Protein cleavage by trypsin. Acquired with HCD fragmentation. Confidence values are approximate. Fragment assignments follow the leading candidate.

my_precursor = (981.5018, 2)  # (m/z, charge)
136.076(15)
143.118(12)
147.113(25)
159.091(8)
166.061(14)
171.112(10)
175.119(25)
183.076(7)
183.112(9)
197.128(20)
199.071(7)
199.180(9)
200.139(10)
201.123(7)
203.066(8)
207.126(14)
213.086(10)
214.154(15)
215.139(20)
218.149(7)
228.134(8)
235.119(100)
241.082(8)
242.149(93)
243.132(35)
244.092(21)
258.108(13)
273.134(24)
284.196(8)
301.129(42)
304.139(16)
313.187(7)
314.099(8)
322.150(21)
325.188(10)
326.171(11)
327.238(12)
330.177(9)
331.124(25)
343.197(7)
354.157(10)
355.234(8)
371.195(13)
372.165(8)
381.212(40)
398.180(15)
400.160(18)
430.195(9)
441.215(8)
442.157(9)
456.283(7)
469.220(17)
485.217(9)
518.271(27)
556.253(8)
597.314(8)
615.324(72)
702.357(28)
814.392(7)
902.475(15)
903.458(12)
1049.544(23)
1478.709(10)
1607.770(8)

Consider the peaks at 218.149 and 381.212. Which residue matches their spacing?
The gap amounts to 163.063; the matching residue is tyrosine (Y) at residue mass 163.063.

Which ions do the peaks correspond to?
mz,ion
136.08,Imm-Y
147.11,y1
200.14,y2-H2O
201.12,y2-NH3
214.15,a3
218.15,y2
242.15,b3
284.20,int(GIL)
304.14,int(SPH-H2O)
322.15,int(SPH)
327.24,a4
331.12,int(SDQ)
355.23,b4
372.17,int(HYA)
381.21,y3
398.18,int(PHY)
430.20,int(SDQV)
469.22,int(PHYA)
485.22,int(SPHY)
518.27,y4
615.32,y5
702.36,y6
814.39,b8
902.48,y8
1049.54,y9
1478.71,y13
1607.77,y14

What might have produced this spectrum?
AGILESDQVFTVSPHYAK (99%)